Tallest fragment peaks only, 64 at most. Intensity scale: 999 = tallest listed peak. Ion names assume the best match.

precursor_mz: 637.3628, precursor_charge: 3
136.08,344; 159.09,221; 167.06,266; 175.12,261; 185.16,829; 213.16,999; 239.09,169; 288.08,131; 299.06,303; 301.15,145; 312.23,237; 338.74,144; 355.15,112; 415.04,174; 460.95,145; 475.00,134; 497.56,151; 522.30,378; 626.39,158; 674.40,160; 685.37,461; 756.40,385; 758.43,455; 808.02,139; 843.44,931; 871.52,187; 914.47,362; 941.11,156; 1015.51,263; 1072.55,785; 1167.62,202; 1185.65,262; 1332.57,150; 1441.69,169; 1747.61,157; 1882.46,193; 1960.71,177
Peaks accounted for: [(136.08, "imm Y"), (175.12, "y1"), (185.16, "a2"), (213.16, "b2"), (301.15, "internal GSGV"), (312.23, "b3"), (522.30, "y4"), (626.39, "b7"), (685.37, "y5"), (756.40, "y6"), (843.44, "y7"), (914.47, "y8"), (1015.51, "y9"), (1072.55, "y10"), (1167.62, "y11-H2O"), (1185.65, "y11")]
Call: VLVLGSGVIGTASAYYLAR
Estimated confidence: 0.99
Formula: C88H144N22O25
Monoisotopic mass: 1909.0673 Da
Error: -0.4 ppm
Share of listed intensity explained: 64%
Backbone bonds with an ion: 12 of 18
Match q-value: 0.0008
Protein's organism: Pseudomonas aeruginosa
Observed mass: 1909.067 Da

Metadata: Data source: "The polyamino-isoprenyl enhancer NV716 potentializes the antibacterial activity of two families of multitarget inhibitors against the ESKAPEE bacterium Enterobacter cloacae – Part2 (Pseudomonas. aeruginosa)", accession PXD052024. The sample is from Pseudomonas aeruginosa BWHPSA046. Target proteins of the cyclophostin/cyclipostin analog inhibitor probe CyC32yne were captured from a total lysate of Pseudomonas aeruginosa PAO1 by click-chemistry activity-based protein profiling. Probe-treated lysate was compared with a DMSO control lysate by label-free proteomics. The proteins underwent trypsin digestion. What were the spectra measured on? Q Exactive Plus. Note that fragments of known charge are reported as if singly charged.